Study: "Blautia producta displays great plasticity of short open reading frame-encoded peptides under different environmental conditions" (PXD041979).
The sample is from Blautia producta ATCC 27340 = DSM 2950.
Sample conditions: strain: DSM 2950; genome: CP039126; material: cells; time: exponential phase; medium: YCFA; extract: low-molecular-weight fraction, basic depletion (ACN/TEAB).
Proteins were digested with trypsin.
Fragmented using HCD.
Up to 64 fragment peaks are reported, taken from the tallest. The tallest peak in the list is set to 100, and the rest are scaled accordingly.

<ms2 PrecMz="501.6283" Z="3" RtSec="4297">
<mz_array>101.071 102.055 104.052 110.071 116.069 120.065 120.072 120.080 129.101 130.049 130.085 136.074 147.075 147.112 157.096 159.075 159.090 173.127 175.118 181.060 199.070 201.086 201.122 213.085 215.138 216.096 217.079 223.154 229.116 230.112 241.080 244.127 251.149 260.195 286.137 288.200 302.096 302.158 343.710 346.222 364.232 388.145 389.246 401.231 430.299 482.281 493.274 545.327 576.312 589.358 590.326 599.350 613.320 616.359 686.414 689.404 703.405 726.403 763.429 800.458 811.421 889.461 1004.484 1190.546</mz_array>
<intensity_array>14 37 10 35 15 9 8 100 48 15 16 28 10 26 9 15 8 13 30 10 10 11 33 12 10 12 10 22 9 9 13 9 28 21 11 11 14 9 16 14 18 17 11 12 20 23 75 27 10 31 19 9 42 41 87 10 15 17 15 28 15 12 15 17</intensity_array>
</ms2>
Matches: {"HIIEPINPSITLR": "99%"}
Modified residues: none
Formula: C68H115N19O19
Theoretical neutral mass: 1501.8617 Da
Precursor error: +0.9 ppm
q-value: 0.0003
From protein: YjcQ protein (GXM18_17965, A0ABX6JAQ3)
Residues: 68-80
Protein's organism: Blautia producta
Observed mass: 1501.863 Da
Assigned peaks: 175.118 y1+, 288.200 y2+, 389.246 y3+, 589.358 y5+, 686.414 y6+, 343.710 y6++, 800.458 y7+, 251.149 b2+, 364.232 b3+, 493.274 b4+, 590.326 b5+, 703.405 b6+, 346.222 b3-H2O+, 223.154 a2+, 102.055 imm(E), 110.071 imm(H)